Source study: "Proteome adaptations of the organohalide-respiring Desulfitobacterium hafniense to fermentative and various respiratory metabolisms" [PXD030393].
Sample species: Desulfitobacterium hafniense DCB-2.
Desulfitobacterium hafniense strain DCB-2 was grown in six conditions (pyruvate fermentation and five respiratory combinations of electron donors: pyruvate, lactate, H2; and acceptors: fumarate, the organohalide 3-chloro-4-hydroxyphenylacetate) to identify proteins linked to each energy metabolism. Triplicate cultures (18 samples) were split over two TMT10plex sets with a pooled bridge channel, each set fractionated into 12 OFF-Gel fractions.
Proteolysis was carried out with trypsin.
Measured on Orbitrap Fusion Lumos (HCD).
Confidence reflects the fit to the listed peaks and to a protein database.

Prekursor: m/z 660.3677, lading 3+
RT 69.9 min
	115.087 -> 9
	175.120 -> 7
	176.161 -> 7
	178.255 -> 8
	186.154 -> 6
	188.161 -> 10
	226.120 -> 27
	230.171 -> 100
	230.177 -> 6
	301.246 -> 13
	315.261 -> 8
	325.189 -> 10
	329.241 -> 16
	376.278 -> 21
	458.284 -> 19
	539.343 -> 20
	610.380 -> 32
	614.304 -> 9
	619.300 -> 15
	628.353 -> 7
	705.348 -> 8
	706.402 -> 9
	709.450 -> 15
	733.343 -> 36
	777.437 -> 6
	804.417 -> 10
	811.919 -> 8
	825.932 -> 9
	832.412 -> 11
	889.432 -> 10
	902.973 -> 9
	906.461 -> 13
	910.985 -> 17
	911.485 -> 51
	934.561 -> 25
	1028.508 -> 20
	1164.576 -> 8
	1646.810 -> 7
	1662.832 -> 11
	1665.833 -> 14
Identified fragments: 230.17 -> tag ion, 301.25 -> a1, 325.19 -> internal PQV, 329.24 -> b1, 376.28 -> y1, 458.28 -> b2, 539.34 -> y2, 610.38 -> y3, 705.35 -> a4, 709.45 -> y4, 733.34 -> b4, 804.42 -> a5, 825.93 -> y12²⁺, 832.41 -> b5, 889.43 -> b6, 934.56 -> y6, 1028.51 -> b7-NH3
Shortlist:
- [+229.1629]-VEC[+57.0215]N[+0.9840]VGRPQVAYK[+229.1629] (confidence 98%)
Modifications: a TMT 6/10/11-plex tag on the N-terminus, carbamidomethylation on C3, deamidation on N4 and a TMT 6/10/11-plex tag on K13
Error: +5.1 ppm
Share of listed intensity explained: 58%
Cleavages seen: 10 of 12
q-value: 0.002
Stretches of unproven order: C3-N4, P8-Q9